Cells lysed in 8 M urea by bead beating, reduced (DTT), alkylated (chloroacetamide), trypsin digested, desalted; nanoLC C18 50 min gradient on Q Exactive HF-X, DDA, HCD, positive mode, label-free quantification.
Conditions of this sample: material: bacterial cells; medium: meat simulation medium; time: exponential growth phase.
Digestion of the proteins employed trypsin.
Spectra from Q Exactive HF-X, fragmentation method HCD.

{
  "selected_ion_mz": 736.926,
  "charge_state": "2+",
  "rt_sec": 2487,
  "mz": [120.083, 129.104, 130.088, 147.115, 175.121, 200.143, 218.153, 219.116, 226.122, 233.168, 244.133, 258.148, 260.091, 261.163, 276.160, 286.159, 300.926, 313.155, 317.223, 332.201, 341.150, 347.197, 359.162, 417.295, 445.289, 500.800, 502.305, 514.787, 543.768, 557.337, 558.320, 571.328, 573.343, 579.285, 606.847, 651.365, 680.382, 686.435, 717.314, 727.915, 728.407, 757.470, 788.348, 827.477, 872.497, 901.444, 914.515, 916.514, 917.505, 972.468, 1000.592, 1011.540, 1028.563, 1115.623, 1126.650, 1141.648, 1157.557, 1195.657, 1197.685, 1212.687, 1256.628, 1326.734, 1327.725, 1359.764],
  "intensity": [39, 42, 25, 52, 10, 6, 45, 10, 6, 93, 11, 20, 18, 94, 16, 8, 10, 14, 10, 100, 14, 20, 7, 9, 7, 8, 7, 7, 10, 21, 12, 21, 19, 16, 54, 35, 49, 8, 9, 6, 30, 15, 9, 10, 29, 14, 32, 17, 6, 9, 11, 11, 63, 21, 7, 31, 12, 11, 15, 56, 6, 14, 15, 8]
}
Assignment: IFALNSNRPLAEK [0.99]
Modified residues: none | Elemental formula: C66H109N19O19 | Theoretical neutral mass: 1471.8147 Da | Cleavages seen: 9 of 12 | Source protein: Ribose-phosphate pyrophosphokinase (prs, A0AAW9JZW1) | Observed mass: 1471.837 Da | Order taken from the database: S6-R8, P9-L10
Assigned peaks: immonium F 120.083; y1-18 129.104; y1-17 130.088; y1 147.115; internal FA 219.116; a2 233.168; y2-18 258.148; b2 261.163; y2 276.160; b3 332.201; y3 347.197; a4 417.295; b4 445.289; y9(2+) 514.787; y5 557.337; y10(2+) 571.328; y11(2+) 606.847; y12(2+) 680.382; precursor-18(2+) 727.915; precursor-17(2+) 728.407; y8 914.515; b8 916.514; y9-17 1011.540; y9 1028.563; b10 1126.650; y10 1141.648; y11-17 1195.657; b11 1197.685; y11 1212.687; b12 1326.734; y12 1359.764